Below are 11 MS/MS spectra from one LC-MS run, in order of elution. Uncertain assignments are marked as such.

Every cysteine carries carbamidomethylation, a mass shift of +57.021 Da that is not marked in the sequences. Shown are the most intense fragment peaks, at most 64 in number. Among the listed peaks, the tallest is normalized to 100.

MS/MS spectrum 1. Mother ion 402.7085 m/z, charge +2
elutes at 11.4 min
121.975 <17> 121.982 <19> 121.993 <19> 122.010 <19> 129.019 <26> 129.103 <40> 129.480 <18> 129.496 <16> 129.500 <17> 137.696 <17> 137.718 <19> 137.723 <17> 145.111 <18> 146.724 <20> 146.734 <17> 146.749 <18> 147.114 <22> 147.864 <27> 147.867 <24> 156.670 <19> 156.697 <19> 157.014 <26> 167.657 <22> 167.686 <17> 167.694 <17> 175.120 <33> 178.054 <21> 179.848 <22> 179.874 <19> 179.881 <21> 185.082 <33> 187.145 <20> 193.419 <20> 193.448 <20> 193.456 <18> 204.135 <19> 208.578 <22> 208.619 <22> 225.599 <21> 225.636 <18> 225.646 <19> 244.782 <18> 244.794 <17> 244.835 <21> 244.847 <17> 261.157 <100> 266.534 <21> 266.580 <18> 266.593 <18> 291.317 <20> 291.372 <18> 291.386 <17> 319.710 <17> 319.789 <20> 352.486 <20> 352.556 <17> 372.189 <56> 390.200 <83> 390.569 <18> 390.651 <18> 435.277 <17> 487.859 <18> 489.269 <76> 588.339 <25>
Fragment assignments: {"y1": 147.11, "y2": 204.14, "y3": 261.16, "y4": 390.20, "y5": 489.27, "y6": 588.34, "y1-H2O": 129.10, "y4-H2O": 372.19}
Best candidate: ESVVEGGK - 0.95
Precursor mass error: -0.1 ppm

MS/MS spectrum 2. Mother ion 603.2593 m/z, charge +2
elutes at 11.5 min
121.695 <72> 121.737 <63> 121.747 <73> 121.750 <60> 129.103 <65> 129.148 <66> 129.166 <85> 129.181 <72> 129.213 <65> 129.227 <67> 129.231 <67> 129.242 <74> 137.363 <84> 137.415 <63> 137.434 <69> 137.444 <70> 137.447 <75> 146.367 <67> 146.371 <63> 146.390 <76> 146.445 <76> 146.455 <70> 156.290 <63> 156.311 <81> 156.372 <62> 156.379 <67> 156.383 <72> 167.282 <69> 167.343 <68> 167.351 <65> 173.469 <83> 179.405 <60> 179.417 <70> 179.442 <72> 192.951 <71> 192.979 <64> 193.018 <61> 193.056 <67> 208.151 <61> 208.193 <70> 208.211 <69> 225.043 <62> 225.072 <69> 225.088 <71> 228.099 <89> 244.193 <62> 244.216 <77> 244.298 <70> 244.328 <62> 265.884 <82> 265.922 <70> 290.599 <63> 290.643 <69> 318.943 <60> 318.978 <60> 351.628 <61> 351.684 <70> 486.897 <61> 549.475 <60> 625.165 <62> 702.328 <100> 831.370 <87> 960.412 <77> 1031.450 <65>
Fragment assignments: {"y6": 702.33, "y7": 831.37, "y8": 960.41, "y9": 1031.45, "y1-H2O": 129.10, "b3-H2O": 228.10}
Best candidate: SSAEEGHETMK - 0.75

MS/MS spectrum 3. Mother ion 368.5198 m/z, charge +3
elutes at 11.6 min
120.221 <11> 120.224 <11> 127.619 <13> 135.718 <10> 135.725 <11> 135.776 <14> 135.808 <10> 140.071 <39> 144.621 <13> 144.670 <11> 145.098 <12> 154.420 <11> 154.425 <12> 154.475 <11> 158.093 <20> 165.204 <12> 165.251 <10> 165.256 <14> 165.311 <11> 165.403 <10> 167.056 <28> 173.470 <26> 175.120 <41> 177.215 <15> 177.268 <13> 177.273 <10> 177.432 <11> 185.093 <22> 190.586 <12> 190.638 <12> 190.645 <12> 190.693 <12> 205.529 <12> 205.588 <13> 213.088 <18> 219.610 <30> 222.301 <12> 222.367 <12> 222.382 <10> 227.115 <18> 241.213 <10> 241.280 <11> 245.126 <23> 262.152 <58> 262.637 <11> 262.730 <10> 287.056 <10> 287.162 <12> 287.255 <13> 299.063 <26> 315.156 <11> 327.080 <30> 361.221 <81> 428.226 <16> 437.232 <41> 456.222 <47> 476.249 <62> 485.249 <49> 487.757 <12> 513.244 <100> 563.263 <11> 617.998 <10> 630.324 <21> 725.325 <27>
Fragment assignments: {"y1": 175.12, "y2": 262.15, "y3": 361.22, "y4": 476.25, "y6": 630.32, "y8^2": 437.23, "y9^2": 487.76, "y1-NH3": 158.09, "y2-NH3": 245.13, "y8-H2O^2": 428.23, "b2-H2O": 213.09, "b4-H2O": 456.22, "b5-H2O": 513.24, "b7-H2O": 725.33}
Best candidate: ETSRGPDVSR - 0.99
Precursor mass error: +0.8 ppm | Protein match: ATP-dependent protease ATPase subunit HslU (hslU, Q1PX11)

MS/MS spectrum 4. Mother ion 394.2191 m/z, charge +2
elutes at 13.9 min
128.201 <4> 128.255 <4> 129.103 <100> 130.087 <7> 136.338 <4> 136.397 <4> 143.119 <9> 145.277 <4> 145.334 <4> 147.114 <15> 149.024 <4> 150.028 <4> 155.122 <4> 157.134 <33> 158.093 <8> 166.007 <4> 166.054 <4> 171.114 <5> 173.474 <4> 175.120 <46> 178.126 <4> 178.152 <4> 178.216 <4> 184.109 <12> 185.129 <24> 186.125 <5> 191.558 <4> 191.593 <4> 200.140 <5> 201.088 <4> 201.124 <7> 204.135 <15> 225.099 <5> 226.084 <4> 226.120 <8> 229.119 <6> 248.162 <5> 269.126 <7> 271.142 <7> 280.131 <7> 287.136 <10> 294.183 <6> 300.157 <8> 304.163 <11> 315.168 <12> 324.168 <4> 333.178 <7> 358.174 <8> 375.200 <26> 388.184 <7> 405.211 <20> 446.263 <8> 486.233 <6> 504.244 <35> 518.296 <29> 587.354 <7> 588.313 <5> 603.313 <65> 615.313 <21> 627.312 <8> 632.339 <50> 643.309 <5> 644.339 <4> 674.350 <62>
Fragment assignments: {"y1": 175.12, "y2": 304.16, "y3": 375.20, "y4": 504.24, "y5": 603.31, "y6": 674.35, "b2": 185.13, "y1-NH3": 158.09, "y2-NH3": 287.14, "y3-NH3": 358.17, "y4-H2O": 486.23, "a2": 157.13, "AV-CO internal": 143.12, "AV internal": 171.11, "EA internal": 201.09, "VE-CO internal": 201.12, "VE internal": 229.12, "AVE internal": 300.16}
Best candidate: IAVEAER - 0.98
Precursor mass error: +0.1 ppm | Protein match: Porphobilinogen deaminase (HemC, Q1Q7D2)

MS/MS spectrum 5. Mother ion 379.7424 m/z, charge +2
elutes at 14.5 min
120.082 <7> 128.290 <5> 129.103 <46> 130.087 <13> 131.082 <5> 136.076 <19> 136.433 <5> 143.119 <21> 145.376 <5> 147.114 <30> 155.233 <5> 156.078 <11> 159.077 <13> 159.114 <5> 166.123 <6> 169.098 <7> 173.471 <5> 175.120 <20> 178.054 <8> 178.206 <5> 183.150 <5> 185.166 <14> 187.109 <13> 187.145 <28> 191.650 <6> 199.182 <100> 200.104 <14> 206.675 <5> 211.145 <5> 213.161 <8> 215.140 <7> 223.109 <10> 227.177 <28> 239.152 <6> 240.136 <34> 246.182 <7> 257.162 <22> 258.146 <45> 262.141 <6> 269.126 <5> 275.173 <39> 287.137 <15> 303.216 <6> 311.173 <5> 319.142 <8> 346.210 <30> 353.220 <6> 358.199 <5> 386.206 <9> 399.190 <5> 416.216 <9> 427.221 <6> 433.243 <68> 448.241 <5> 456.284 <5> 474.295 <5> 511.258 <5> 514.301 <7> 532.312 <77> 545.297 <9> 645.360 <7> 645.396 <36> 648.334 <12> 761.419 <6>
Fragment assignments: {"y1": 147.11, "y2": 275.17, "y3": 346.21, "y4": 433.24, "y5": 532.31, "y6": 645.40, "b2": 227.18, "y1-H2O": 129.10, "y1-NH3": 130.09, "y2-H2O": 257.16, "y2-NH3": 258.15, "y4-NH3": 416.22, "y5-H2O": 514.30, "a2": 199.18, "SA-CO internal": 131.08, "SA internal": 159.08, "VS-CO internal": 159.11, "VS-H2O internal": 169.10, "LV-CO internal": 185.17, "VS internal": 187.11, "AQ internal": 200.10, "LV internal": 213.16, "SAQ-H2O internal": 269.13, "SAQ internal": 287.14, "VSAQ internal": 386.21}
Best candidate: ILVSAQK - 0.98
Precursor mass error: +0.6 ppm

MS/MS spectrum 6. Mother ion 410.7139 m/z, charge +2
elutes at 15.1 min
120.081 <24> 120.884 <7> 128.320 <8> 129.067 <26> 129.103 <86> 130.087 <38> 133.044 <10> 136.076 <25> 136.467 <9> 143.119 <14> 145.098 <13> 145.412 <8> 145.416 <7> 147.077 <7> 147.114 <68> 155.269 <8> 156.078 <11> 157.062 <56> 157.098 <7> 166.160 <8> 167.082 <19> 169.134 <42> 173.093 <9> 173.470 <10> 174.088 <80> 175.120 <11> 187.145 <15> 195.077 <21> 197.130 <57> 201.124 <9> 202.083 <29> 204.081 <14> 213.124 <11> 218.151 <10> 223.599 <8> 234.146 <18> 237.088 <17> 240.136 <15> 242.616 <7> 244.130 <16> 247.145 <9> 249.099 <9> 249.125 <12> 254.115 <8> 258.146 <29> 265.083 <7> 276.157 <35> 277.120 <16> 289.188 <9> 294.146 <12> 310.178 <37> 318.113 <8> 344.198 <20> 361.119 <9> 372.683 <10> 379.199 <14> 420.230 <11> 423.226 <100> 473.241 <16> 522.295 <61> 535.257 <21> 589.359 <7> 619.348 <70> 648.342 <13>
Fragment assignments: {"y1": 147.11, "y2": 276.16, "y3": 423.23, "y4": 522.30, "y5": 619.35, "y5^2": 310.18, "b2": 202.08, "y1-H2O": 129.10, "y1-NH3": 130.09, "y2-H2O": 258.15, "a2": 174.09, "PV-CO internal": 169.13, "PV internal": 197.13, "VF internal": 247.15, "FE-CO internal": 249.13, "FE internal": 277.12, "PVF internal": 344.20, "PVFE internal": 473.24, "F immonium": 120.08}
Best candidate: NSPVFEK - 0.85
Precursor mass error: +0.7 ppm

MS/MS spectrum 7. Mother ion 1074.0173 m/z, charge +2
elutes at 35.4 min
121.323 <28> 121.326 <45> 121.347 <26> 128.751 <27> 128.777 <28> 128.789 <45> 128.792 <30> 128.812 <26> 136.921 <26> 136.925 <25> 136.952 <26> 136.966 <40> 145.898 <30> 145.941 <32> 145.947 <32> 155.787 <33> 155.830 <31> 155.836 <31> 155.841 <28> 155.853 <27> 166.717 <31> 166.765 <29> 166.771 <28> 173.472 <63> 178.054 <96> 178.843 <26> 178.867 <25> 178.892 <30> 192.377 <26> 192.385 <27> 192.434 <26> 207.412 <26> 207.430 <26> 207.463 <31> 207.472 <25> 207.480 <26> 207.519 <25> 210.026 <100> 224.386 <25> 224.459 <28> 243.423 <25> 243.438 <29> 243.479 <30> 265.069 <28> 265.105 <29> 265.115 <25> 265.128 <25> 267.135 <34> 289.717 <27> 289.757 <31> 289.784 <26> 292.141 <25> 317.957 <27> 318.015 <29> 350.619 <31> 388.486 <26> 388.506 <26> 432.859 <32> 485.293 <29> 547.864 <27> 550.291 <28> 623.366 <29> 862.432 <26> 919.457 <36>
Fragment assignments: none made
Best candidate: not identified

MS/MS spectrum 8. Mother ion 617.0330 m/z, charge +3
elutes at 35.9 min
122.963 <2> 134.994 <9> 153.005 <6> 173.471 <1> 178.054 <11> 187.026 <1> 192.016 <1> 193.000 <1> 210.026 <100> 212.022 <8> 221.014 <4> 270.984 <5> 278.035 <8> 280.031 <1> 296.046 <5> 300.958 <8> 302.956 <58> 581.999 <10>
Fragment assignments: none made
Best candidate: unassigned

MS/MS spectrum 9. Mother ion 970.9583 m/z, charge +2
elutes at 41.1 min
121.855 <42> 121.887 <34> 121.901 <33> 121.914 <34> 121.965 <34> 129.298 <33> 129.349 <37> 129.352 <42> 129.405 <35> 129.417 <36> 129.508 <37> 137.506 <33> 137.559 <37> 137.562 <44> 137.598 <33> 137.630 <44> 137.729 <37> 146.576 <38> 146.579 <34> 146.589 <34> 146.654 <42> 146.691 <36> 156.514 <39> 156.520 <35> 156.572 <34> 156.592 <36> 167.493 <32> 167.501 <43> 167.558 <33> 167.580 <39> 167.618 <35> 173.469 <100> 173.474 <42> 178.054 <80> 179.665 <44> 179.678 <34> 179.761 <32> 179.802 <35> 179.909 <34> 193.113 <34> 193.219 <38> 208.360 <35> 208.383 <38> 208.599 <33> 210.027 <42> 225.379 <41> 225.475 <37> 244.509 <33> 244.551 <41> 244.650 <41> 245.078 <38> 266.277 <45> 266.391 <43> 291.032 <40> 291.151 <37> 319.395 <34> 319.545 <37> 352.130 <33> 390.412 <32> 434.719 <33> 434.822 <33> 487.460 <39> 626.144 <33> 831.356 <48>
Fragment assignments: none made
Best candidate: unidentified

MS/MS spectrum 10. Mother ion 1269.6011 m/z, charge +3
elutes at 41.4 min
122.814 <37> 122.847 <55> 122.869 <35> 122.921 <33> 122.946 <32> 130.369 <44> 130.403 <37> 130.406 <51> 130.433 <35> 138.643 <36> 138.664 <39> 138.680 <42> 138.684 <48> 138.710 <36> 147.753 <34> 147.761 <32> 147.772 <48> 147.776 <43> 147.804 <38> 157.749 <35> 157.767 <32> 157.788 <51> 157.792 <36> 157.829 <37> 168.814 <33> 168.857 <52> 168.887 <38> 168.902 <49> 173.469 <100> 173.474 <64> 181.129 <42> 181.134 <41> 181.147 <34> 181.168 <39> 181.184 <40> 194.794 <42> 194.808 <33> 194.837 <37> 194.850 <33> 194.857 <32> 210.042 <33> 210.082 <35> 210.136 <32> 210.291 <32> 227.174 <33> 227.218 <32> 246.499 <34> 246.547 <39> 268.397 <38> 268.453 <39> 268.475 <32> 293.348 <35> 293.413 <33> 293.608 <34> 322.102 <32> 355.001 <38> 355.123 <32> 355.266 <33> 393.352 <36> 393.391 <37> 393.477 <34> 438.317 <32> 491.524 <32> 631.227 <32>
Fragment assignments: none made
Best candidate: no peptide assigned

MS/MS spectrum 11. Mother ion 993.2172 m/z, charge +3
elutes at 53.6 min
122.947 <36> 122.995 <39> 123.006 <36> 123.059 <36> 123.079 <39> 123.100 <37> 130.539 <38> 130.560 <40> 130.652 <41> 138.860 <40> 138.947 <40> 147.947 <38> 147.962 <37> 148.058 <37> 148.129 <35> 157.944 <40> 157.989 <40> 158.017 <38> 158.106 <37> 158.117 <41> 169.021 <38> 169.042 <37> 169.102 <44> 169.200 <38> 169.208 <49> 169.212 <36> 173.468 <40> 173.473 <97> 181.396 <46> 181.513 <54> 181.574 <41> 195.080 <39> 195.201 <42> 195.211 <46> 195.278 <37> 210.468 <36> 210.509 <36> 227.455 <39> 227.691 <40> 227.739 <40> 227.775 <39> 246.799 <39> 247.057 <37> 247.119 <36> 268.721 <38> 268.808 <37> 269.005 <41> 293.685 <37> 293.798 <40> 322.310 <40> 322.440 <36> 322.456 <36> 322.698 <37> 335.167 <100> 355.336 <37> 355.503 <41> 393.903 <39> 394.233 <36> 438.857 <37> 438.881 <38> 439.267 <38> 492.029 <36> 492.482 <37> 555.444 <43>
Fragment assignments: none made
Best candidate: no confident match

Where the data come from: Sampled organism(s): Candidatus Kuenenia stuttgartensis. French press lysis, SEC (Superdex 200, 100 mM ammonium bicarbonate), GAPDH internal standard, DTT/IAA, trypsin digestion, C18 desalting, nano-LC-MS/MS on Orbitrap Fusion, 60 min gradient. Recorded for this sample: run type: fraction series; strain: CSTR1; material: cell extract; extract: size exclusion fraction F3 (0.5 mL); fraction: F3. The peptides result from digestion with trypsin. Recorded with HCD fragmentation (instrument: Orbitrap Fusion).